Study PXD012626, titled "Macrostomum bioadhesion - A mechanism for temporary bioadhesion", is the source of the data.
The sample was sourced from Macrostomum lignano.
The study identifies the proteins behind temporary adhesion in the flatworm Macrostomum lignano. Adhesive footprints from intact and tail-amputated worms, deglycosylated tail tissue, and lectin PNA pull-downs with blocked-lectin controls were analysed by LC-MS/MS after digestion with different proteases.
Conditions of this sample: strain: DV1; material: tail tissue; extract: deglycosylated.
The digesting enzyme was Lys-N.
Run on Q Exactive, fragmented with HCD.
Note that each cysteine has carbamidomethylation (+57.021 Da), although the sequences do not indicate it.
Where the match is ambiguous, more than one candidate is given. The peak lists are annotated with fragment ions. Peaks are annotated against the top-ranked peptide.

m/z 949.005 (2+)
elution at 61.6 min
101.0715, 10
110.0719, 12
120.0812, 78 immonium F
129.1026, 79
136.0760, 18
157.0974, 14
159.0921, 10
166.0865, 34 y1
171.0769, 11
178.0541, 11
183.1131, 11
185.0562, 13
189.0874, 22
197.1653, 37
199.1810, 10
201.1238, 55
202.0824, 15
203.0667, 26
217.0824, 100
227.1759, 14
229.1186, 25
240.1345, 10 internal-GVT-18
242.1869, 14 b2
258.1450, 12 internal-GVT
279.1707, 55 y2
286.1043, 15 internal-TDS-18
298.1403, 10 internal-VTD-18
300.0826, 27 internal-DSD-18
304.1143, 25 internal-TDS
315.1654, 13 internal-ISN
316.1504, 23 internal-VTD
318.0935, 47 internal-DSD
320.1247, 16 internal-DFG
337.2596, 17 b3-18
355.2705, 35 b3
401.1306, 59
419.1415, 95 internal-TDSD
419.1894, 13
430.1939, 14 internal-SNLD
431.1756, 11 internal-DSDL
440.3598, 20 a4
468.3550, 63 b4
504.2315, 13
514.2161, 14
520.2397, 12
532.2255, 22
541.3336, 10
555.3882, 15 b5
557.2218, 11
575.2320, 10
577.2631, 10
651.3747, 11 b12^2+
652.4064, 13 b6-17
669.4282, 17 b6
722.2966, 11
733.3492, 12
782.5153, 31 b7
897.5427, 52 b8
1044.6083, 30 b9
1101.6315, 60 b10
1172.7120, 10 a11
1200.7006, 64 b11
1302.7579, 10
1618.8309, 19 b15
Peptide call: KLLISNLDFGVTDSDLF (prob. 99%)
Matched intensity: 58%
Bond coverage: 13 of 16
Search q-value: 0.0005
Specificity: one end was not made by the enzyme